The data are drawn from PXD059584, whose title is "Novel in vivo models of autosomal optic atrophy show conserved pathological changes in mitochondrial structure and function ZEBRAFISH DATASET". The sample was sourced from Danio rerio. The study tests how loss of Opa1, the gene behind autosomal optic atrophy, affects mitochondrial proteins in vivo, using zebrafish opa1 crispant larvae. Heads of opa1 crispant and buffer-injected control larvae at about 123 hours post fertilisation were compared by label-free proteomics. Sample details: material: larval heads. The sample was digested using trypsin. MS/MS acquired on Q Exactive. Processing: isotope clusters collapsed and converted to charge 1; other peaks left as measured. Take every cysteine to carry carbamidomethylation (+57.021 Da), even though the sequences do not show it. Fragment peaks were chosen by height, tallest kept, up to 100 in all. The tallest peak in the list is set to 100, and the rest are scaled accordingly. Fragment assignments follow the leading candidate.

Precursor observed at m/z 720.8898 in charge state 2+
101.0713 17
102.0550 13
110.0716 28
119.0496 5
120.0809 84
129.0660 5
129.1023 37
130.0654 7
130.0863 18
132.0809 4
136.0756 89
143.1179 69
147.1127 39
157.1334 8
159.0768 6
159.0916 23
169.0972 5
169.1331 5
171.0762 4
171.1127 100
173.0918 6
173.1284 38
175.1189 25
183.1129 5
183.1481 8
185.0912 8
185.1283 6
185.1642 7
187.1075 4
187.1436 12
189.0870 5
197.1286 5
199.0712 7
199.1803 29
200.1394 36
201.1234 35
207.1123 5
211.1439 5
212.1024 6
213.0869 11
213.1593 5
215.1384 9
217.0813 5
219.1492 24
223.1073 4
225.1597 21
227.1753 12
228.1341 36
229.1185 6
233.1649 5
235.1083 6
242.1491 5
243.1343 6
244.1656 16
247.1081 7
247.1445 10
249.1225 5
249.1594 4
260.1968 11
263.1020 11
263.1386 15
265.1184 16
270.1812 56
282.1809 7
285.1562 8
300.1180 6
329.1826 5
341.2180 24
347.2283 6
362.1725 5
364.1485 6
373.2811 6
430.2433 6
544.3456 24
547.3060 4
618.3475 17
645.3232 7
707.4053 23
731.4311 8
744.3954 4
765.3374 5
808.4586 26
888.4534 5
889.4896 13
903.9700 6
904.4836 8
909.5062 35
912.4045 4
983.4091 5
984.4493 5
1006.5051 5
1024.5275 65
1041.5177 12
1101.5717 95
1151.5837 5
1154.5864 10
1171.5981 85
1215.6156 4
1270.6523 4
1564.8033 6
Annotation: y1 147.11; y2 260.20; y3 373.28; y5 544.35; y6 707.41; y7 808.46; y8 909.51; y9 1024.53; y10 1171.60; b2 171.11; b3 270.18; y1-H2O 129.10; y1-NH3 130.09; a2 143.12; internal-LV-CO 185.16; internal-DT-CO 189.09; internal-DT-H2O 199.07; internal-LL-CO 199.18; internal-NL-CO 200.14; internal-LV 213.16; internal-DT 217.08; internal-VF-CO 219.15; internal-LL 227.18; internal-NL 228.13; internal-FD-CO 235.11; internal-TY-H2O 247.11; internal-VF 247.14; internal-FD 263.10; internal-TY 265.12; internal-GNL 285.16; internal-NLL 341.22; internal-VFD 362.17; internal-FDT 364.15; immonium F 120.08; immonium Y 136.08
Candidates:
- GLVFDTTYGNLLK, 99%
Mods: none | Chemical formula: C67H105N15O20 | Calculated monoisotopic mass: 1439.7660 Da | Mass error: -0.7 ppm | Explained intensity: 60% | Bond coverage: 10 of 12 | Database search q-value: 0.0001 | From protein: Cytosolic purine 5'-nucleotidase (nt5c2a, A0A8M2B3I7) | Protein positions: 112-124 | Protein's organism: Danio rerio